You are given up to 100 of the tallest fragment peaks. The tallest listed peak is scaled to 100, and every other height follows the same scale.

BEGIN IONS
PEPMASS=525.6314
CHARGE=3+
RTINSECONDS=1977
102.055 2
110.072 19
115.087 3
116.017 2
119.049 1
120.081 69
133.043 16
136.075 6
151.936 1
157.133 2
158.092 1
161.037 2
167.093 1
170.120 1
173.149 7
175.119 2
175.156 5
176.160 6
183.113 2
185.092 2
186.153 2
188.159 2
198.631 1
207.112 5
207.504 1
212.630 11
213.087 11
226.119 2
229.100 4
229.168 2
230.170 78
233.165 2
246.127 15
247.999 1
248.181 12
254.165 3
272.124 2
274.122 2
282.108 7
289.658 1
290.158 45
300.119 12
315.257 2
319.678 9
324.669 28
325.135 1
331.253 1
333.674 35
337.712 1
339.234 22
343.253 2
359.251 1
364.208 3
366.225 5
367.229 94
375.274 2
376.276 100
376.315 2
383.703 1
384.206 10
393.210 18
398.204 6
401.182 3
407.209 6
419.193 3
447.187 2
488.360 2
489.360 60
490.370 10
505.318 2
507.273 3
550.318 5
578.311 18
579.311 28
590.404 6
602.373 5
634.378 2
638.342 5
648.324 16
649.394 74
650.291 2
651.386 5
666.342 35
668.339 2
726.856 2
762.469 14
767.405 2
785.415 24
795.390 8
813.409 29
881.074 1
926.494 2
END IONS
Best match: (tmt)-HPN(deam)SFIC(cam)LK(tmt) (very high)
Mods: a TMT 6/10/11-plex tag on the N-terminus, deamidation on N3, carbamidomethylation on C7 and a TMT 6/10/11-plex tag on K9 | Theoretical neutral mass: 1573.8692 Da | Precursor error: +2.0 ppm | Explained intensity: 77% | Bonds covered: 7 of 8 | Source protein: Mimecan (OGN, P20774) | Location: 282-290
Annotated peaks:
ion	m/z
y(1)	376.276
b(1)	367.229
whole tag	230.170
y(3)	649.394
imm. F	120.081
y(2)	489.360
b(3)²⁺	290.158
b(4)²⁺	333.674
b(4)	666.342
b(5)	813.409
b(4)-H2O²⁺	324.669
b(3)	579.311
a(5)	785.415
a(1)	339.234
imm. H	110.072
imm. C(cam)	133.043
int. IC(cam)-CO	246.127
y(4)	762.469
int. PN(deam)S	300.119
int. PN(deam)	213.087
int. PN(deam)S-H2O	282.108
b(5)²⁺	407.209
b(5)-H2O²⁺	398.204
a(4)	638.342
int. IC(cam)	274.122
b(6)	926.494
int. PN(deam)SF	447.187
int. PN(deam)-CO	185.092
y(1)-NH3	359.251

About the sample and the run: Source species: Homo sapiens. Sample details: run type: fraction series; material: synovial tissue; mixed groups: rheumatoid arthritis pools and osteoarthritis pools; extract: high pH reversed-phase peptide fraction. Protease for the digest: trypsin. How were the spectra acquired? On Q Exactive, using HCD.